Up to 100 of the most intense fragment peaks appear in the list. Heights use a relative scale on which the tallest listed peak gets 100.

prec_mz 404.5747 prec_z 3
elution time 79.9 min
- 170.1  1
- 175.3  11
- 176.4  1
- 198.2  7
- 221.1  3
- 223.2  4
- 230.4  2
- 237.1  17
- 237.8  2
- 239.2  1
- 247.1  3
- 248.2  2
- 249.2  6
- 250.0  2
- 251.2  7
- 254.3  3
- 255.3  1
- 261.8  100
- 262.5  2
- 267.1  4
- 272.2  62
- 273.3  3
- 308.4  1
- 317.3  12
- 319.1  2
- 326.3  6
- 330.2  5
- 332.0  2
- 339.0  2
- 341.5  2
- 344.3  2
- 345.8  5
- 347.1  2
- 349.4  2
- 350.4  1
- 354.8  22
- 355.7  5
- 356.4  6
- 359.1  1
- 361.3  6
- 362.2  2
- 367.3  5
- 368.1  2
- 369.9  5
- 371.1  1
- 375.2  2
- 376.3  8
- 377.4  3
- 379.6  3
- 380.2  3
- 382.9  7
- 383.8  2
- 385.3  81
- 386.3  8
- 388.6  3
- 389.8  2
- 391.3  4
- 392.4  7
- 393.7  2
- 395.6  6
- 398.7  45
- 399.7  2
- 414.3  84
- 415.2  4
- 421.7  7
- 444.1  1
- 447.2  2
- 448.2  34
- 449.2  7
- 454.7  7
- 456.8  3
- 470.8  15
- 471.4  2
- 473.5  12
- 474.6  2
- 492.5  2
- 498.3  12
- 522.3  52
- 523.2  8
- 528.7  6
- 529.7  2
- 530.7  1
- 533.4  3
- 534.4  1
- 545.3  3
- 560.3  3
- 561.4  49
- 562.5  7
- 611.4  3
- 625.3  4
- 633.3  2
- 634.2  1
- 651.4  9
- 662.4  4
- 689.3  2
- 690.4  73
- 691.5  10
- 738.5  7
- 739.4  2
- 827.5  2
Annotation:
175.3: y1 +R
272.2: y2 +P
385.3: y3 +L
522.3: y4 +H
261.8: y4^2
651.4: y5 +E
448.2: b2 +(+229.16)-FA
561.4: b3 +L
690.4: b4 +E
827.5: b5 +H
414.3: b5^2
470.8: b6^2 +L
317.3: y5-H2O^2
533.4: a3
398.7: precursor-H2O^3
386.3: y3 iso1
449.2: b2 iso1
523.2: y4 iso1
562.5: b3 iso1
691.5: b4 iso1
Ranking:
- (+229.16)-FALEHLPR: secure, 99%
Mods: a TMT 6/10/11-plex tag on the N-terminus
Chemical formula: C54[13C]4H91N14[15N]O13
Precursor error: -0.2 ppm
Intensity explained: 68%
Bonds covered: 6 of 7
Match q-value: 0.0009
Protein match: Uncharacterized protein (PAPYR_11591, A0ABQ8U3E5)
Protein positions: 264-271
Protein's organism: Paratrimastix pyriformis
Measured neutral mass: 1210.702 Da
Order not fixed by the main ion series: F1-A2

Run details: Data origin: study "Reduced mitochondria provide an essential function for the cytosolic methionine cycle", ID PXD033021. The analysed material came from Paratrimastix pyriformis. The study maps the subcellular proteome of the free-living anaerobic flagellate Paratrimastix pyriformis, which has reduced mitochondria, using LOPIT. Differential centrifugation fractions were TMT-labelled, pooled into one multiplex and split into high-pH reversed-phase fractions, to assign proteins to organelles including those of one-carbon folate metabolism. The sample was digested using trypsin. Acquisition details: instrument Orbitrap Fusion, fragmentation CID. Fragment masses are of low resolution, good to about 0.5 m/z.